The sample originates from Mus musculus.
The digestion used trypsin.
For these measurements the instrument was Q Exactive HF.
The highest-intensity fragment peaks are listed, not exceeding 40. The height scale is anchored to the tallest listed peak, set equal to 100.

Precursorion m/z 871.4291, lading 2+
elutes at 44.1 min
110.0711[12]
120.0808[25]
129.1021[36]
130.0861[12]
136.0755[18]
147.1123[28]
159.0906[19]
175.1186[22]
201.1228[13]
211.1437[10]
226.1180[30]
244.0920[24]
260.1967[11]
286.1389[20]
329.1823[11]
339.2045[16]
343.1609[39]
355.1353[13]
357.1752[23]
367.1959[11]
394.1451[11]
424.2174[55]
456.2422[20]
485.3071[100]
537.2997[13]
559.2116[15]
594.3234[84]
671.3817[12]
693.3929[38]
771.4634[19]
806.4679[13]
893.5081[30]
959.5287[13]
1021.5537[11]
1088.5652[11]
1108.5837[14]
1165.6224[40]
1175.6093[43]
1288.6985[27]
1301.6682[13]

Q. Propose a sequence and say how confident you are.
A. GGSGGGGFGSQSLVGLGGYK (confidence 99%)

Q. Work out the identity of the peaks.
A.
120.0808	F immonium
129.1021	y1-H2O
130.0861	y1-NH3
136.0755	Y immonium
147.1123	y1
201.1228	int SL
329.1823	int QSL
355.1353	b6-H2O
367.1959	y3
424.2174	y4
537.2997	y5
594.3234	y6
693.3929	y7
806.4679	y8
893.5081	y9
1021.5537	y10
1108.5837	y11
1165.6224	y12